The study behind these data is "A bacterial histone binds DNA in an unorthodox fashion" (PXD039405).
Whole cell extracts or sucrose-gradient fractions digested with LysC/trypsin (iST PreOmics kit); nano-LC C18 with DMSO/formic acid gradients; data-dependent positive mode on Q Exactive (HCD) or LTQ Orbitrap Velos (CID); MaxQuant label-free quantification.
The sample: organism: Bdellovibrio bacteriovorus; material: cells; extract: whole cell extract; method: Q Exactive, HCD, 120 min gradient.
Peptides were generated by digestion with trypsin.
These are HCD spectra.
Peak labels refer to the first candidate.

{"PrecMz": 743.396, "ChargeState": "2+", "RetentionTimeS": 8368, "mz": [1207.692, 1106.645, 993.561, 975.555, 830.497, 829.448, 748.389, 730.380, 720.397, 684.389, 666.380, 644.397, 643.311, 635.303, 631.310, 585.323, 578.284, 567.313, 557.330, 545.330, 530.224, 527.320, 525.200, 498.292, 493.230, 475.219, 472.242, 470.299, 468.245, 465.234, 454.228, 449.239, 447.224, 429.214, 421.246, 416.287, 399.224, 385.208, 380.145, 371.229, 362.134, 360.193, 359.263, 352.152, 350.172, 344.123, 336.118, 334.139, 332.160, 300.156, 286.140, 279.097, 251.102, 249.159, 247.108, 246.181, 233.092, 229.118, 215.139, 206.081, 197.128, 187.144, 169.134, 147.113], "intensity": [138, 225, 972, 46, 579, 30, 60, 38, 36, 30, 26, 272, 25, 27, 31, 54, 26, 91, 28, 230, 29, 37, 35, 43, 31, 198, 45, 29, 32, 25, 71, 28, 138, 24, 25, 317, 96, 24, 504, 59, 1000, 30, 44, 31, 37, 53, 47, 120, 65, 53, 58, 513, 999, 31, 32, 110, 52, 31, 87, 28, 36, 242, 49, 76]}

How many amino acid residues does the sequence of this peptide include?
Residues: 13.

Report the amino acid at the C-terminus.
K (lysine).

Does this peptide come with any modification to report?
No, nothing to report.

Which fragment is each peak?
m/z 147.113: y1
m/z 246.181: y2
m/z 359.263: y3
m/z 416.287: y4
m/z 545.330: y5
m/z 644.397: y6
m/z 830.497: y8
m/z 993.561: y9
m/z 1106.645: y10
m/z 1207.692: y11
m/z 279.097: b2
m/z 380.145: b3
m/z 493.230: b4
m/z 527.320: y5-H2O
m/z 975.555: y9-H2O
m/z 362.134: b3-H2O
m/z 475.219: b4-H2O
m/z 251.102: a2
m/z 352.152: a3
m/z 465.234: a4
m/z 187.144: int TI-CO
m/z 197.128: int TI-H2O
m/z 215.139: int TI
m/z 229.118: int VE
m/z 286.140: int VEG
m/z 300.156: int EGL
m/z 332.160: int YSV-H2O
m/z 350.172: int YSV
m/z 385.208: int VVEG
m/z 399.224: int VEGL
m/z 449.239: int YSVV

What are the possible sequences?
DYTIYSVVEGLVK (99%)

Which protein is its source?
Large ribosomal subunit protein bL27 (rpmA, Q6MGS4, Bdellovibrio bacteriovorus), residues 56 to 68.

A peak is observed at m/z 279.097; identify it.
m/z 279.097 is due to b2, that is, the first 2 residues (DY), charge 1+.